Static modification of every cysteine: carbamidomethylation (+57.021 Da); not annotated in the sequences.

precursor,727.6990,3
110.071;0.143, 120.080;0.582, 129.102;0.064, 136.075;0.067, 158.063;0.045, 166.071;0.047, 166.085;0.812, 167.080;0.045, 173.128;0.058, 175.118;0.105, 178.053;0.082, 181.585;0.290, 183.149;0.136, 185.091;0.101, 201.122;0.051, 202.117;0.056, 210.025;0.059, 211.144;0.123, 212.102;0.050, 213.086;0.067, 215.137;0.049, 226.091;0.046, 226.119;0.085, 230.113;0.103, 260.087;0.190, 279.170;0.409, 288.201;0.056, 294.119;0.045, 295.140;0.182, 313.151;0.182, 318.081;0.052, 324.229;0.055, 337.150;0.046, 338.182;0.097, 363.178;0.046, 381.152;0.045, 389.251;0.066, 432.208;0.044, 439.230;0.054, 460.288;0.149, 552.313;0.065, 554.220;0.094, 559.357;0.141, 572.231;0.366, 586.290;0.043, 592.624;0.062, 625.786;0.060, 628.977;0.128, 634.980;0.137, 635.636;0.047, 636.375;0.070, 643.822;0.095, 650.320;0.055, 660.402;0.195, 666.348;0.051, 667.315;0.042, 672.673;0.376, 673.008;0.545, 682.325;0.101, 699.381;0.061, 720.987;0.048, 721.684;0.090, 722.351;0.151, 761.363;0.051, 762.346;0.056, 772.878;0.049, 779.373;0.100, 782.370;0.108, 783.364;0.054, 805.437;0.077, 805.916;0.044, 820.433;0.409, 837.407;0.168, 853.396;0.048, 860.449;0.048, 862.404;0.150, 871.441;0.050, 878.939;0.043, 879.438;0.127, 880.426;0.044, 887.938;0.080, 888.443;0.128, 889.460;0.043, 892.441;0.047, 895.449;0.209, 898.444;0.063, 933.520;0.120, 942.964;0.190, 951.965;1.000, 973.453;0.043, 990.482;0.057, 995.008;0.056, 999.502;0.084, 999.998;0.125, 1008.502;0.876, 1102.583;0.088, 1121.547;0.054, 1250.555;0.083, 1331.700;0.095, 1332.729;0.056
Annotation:
110.071  imm. H
120.080  imm. F
166.085  y(1)
167.080  PS-H2O internal
173.128  SL-CO internal
183.149  PL-CO internal
185.091  PS internal
201.122  SL internal
202.117  TQ-CO internal
211.144  PL internal
212.102  TQ-H2O internal
213.086  DP internal
226.119  QP internal
230.113  TQ internal
260.087  b(3)
279.170  y(2)
295.140  PSQ-H2O internal
313.151  PSQ internal
324.229  PLL internal
363.178  PQH internal
554.220  b(6)-H2O
572.231  b(6)
586.290  y(10)-H2O²⁺
636.375  PSQPLL internal
643.822  y(11)²⁺
650.320  PQHSSL internal
721.684  precursor-H2O³⁺
772.878  b(15)²⁺
782.370  b(8)
805.437  y(14)²⁺
837.407  b(16)²⁺
860.449  y(15)-H2O²⁺
878.939  b(17)-H2O²⁺
887.938  b(17)²⁺
888.443  b(17)²⁺ M+1
895.449  b(9)
942.964  b(18)-H2O²⁺
951.965  b(18)²⁺
999.502  b(19)-H2O²⁺
999.998  b(19)-NH3²⁺
1008.502  b(19)²⁺
Proposed sequence: SGDPSQPLLPQHSSLETQLF
Confidence: fairly high, 90%
Calculated monoisotopic mass: 2180.0750 Da | From protein: Band 3 anion transport protein (SLC4A1, P02730) | Protein positions: 181-200 | Peptide ends: one end was not made by the enzyme | Order taken from the database: S1-D3, P4-Q6, P7-L8, P10-L15

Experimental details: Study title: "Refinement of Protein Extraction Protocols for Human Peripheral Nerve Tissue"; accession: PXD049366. Sample from Homo sapiens. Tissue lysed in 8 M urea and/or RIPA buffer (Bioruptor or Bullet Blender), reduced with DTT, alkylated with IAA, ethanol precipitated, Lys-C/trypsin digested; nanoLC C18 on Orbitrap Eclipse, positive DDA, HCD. The sample: material: sural nerve tissue, fresh frozen; extract: RIPA buffer then 8 M urea, Bullet Blender; dose: 600 µg tissue. The digestion used trypsin. Peptides were fragmented with HCD and the spectra were recorded on Orbitrap Eclipse.